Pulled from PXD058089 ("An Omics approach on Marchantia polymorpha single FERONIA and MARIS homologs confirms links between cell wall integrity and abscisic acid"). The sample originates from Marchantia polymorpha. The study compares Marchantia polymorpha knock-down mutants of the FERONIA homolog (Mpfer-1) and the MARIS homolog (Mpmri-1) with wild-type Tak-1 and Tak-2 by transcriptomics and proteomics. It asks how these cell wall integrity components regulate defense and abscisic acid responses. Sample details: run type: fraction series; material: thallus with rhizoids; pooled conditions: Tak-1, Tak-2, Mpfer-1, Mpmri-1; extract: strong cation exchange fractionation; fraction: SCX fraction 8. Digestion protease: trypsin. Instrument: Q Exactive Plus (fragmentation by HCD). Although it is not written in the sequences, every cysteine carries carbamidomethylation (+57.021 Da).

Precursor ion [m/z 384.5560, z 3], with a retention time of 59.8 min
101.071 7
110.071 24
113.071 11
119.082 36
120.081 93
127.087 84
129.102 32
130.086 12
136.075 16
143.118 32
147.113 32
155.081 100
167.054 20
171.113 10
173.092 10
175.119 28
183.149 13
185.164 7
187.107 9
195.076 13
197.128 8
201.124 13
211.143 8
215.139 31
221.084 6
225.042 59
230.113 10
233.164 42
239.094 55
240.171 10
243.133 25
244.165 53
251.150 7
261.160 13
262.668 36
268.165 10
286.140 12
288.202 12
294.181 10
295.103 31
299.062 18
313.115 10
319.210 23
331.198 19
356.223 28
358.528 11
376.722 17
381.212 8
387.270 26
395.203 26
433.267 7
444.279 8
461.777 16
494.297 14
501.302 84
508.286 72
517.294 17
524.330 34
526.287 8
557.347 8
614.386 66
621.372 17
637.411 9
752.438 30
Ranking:
1. TQGIDIHVLR (near certain, 99%)
Calculated monoisotopic mass: 1150.6459 Da
Intensity explained: 18%
Cleavages seen: 8 of 9
Species: Marchantia polymorpha
Observed mass: 1150.646 Da
Matched peaks:
101.071: immonium Q
110.071: immonium H
175.119: y1
230.113: b2
262.668: y4(2+)
288.202: y2
319.210: y5(2+)
376.722: y6(2+)
387.270: y3
433.267: y7(2+)
461.777: y8(2+)
517.294: y9-NH3(2+)
524.330: y4
637.411: y5
752.438: y6